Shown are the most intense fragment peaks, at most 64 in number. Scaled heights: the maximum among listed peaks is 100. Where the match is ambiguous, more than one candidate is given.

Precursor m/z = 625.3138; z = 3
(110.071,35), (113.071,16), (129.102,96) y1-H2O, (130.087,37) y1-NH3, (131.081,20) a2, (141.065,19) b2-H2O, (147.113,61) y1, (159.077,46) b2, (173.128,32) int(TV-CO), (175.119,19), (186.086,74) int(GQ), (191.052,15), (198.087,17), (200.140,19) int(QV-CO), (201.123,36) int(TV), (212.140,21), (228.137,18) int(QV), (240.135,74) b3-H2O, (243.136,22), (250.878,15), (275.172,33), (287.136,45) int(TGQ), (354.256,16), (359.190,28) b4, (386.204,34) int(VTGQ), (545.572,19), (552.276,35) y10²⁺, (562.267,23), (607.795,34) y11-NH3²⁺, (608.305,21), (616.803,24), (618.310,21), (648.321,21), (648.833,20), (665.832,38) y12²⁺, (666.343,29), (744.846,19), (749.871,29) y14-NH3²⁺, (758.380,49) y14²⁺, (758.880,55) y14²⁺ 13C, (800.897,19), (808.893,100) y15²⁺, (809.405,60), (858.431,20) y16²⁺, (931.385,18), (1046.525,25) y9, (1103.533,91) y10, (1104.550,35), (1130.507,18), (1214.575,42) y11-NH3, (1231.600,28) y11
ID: GTVTGQVQGPEEKVDAMK (90%)
Error: -3.0 ppm
Intensity explained: 68%
Protein match: Acylphosphatase-2 (Acyp2, P56375)
Species: Mus musculus

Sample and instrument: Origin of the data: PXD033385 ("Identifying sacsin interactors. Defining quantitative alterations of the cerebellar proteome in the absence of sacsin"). Organisms in this study: Homo sapiens and Mus musculus. Experimental condition: strain: C57BL/6; material: cerebellum; genotype: Sacs knockout; extract: whole tissue lysate (8 M urea); method: Orbitrap Exploris 480. Enzymatic digestion was performed using trypsin. The peptide ions were fragmented by HCD.